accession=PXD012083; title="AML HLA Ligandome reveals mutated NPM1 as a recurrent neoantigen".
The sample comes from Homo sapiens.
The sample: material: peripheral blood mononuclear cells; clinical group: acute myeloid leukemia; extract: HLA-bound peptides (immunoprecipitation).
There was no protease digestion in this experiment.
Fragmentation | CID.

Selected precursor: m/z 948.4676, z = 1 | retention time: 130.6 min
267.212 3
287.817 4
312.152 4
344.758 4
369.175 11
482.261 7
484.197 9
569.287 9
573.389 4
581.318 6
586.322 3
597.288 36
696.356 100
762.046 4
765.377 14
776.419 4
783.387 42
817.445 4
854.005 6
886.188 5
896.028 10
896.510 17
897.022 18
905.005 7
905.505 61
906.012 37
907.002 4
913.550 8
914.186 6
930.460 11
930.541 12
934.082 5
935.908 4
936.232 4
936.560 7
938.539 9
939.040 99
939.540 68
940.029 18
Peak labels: {"b3 +DPV": 312.15, "b4 +G": 369.18, "b5 +D": 484.20, "b6 +I": 597.29, "b7 +V": 696.36, "b8 +S": 783.39, "b8-H2O": 765.38, "precursor-H2O": 930.46, "internal PVGDI": 482.26}
Candidate: DPVGDIVSF, 0.98
Modifications: none
Chemical formula: C43H65N9O15
Matched intensity: 34%
Bond coverage: 6 of 8
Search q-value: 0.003
Source protein: FAS-associated factor 2 (FAF2, Q96CS3)
Position in protein: 131-139
Organism: Homo sapiens
Stretches of unproven order: D1-V3